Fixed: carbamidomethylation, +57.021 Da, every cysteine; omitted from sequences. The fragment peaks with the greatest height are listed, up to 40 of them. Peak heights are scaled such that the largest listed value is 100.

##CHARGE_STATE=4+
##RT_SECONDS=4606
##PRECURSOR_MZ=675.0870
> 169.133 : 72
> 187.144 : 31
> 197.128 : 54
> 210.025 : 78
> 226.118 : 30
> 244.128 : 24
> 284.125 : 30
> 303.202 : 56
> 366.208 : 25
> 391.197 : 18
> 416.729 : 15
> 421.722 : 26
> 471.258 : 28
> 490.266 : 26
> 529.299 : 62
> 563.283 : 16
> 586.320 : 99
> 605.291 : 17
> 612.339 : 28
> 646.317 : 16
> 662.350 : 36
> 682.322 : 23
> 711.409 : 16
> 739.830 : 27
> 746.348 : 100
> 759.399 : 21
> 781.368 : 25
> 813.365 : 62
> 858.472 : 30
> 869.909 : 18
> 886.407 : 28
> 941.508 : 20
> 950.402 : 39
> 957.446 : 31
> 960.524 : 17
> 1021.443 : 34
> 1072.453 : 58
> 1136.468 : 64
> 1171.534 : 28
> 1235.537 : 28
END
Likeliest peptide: VPVKEGTFTLFDKVDAGM(ox)CGPEGVK
How sure: 0.99
PTMs: oxidation on M18 | Elemental formula: C119H189N29O38S2 | Theoretical neutral mass: 2696.3190 Da | Precursor error: -0.0 ppm | Explained intensity: 72% | Protein's organism: Salmo salar | Neutral mass: 2696.319 Da
Marked peaks: 303.202: y3; 529.299: y5; 586.320: y6; 746.348: y7; 950.402: y9; 1021.443: y10; 1136.468: y11; 1235.537: y12; 682.322: y13²⁺; 739.830: y14²⁺; 813.365: y15²⁺; 869.909: y16²⁺; 197.128: b2; 711.409: b7; 858.472: b8; 886.407: y9-CH4SO; 957.446: y10-CH4SO; 1171.534: y12-CH4SO; 781.368: y15-CH4SO²⁺; 941.508: b9-H2O; 471.258: b9-H2O²⁺; 169.133: a2; 244.128: DK internal; 284.125: GPE internal; 391.197: FDK internal; 490.266: FDKV internal

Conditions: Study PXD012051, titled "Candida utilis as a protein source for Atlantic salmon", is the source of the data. The origin of the sample is Salmo salar. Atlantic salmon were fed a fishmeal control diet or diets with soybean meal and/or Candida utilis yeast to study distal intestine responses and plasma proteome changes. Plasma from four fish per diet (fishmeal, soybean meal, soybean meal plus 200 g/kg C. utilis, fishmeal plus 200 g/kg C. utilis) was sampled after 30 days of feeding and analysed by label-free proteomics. Experimental condition: material: blood plasma. Digestion: trypsin. Source instrument: Q Exactive.